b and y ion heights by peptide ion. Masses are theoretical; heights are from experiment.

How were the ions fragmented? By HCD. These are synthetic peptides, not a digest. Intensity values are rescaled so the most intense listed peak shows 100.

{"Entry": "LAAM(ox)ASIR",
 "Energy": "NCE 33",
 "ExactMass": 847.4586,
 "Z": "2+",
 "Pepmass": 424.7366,
 "moz": [175.119, 185.128, 288.203, 375.235, 403.201, 446.272, 664.345, 735.382],
 "i": [38, 35, 1, 14, 6, 29, 49, 100],
 "ann": ["y1", "b2", "y2", "y3", "b4", "y4", "y6", "y7"]}

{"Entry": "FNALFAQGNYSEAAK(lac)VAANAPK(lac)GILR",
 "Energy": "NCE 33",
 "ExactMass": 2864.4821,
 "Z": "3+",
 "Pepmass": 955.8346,
 "moz": [175.119, 262.119, 288.203, 333.156, 378.242, 401.287, 413.761, 446.240, 458.309, 593.308, 658.425, 664.345, 755.477, 792.404, 826.515, 940.557, 963.468, 963.473, 1011.595, 1082.632, 1126.532, 1181.700, 1342.606, 1381.816, 1413.643, 1452.853, 1484.680, 1523.890],
 "i": [15, 24, 13, 38, 17, 2, 2, 13, 13, 6, 3, 5, 90, 6, 34, 53, 5, 5, 60, 100, 6, 42, 3, 11, 4, 7, 10, 3],
 "ann": ["y1", "b2", "y2", "b3", "y6^2", "y3", "y7^2", "b4", "y4", "b5", "y5", "b6", "y6", "b7", "y7", "y8", "b9", "b18^2", "y9", "y10", "b10", "y11", "b12", "y12", "b13", "y13", "b14", "y14"]}

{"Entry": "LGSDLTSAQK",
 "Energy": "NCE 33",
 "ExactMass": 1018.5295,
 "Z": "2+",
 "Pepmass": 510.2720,
 "moz": [147.113, 171.113, 258.145, 275.171, 346.208, 373.172, 425.219, 433.241, 534.288, 647.372, 745.373, 762.399, 849.431, 906.453],
 "i": [19, 34, 17, 12, 12, 13, 1, 26, 53, 33, 2, 26, 44, 100],
 "ann": ["y1", "b2", "b3", "y2", "y3", "b4", "y8^2", "y4", "y5", "y6", "b8", "y7", "y8", "y9"]}

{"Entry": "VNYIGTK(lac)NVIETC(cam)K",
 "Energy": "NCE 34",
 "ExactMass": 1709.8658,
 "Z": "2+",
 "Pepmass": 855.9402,
 "moz": [147.113, 214.119, 307.143, 377.182, 582.800, 1221.614],
 "i": [14, 100, 9, 51, 3, 11],
 "ann": ["y1", "b2", "y2", "b3", "y9^2", "y10"]}

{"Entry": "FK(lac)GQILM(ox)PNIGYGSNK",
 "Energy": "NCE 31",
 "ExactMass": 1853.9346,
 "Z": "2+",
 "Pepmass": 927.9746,
 "moz": [147.113, 261.156, 348.188, 348.192, 405.209, 405.213, 533.272, 568.273, 625.294, 646.356, 738.378, 759.440, 854.440, 906.475, 949.474, 1003.528, 1096.509, 1117.571, 1209.593, 1322.677, 1450.736, 1507.757, 1507.761, 1707.873],
 "i": [12, 12, 88, 88, 66, 66, 30, 12, 58, 8, 19, 7, 1, 6, 100, 12, 25, 4, 26, 11, 2, 12, 12, 1],
 "ann": ["y1", "y2", "y3", "b2", "y4", "b3", "b4", "y5", "y6", "b5", "y7", "b6", "y15^2", "b7", "y9", "b8", "y10", "b9", "y11", "y12", "y13", "y14", "b13", "y15"]}

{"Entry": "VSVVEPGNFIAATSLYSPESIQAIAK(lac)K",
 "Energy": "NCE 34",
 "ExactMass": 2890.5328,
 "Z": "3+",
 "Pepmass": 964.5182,
 "moz": [147.113, 187.108, 286.176, 347.229, 385.245, 418.266, 514.287, 531.350, 578.832, 602.387, 622.348, 730.446, 782.404, 843.530, 854.462, 929.473, 930.562, 1042.557, 1059.604, 1113.594, 1156.657, 1184.631, 1243.689, 1285.679, 1406.753, 1519.837, 1606.869, 1707.916, 1778.953, 1832.943, 1849.991],
 "i": [14, 19, 35, 30, 24, 50, 24, 22, 25, 29, 5, 25, 8, 11, 2, 19, 24, 15, 10, 8, 100, 5, 52, 2, 39, 6, 6, 5, 3, 2, 2],
 "ann": ["y1", "b2", "b3", "y2", "b4", "y3", "b5", "y4", "y10^2", "y5", "y11^2", "y6", "b8", "y7", "y15^2", "b9", "y8", "b10", "y9", "b11", "y10", "b12", "y11", "b13", "y12", "y13", "y14", "y15", "y16", "b18", "y17"]}

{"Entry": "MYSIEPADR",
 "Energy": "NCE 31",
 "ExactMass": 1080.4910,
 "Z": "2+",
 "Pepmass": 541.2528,
 "moz": [175.119, 229.622, 294.143, 295.111, 350.685, 361.183, 382.143, 394.201, 458.236, 475.733, 587.278, 700.362, 787.394, 792.360, 950.458],
 "i": [40, 1, 1, 21, 1, 4, 17, 1, 50, 1, 34, 21, 100, 1, 14],
 "ann": ["y1", "y4^2", "y5^2", "b2", "y6^2", "y3", "b3", "y7^2", "y4", "y8^2", "y5", "y6", "y7", "b7", "y8"]}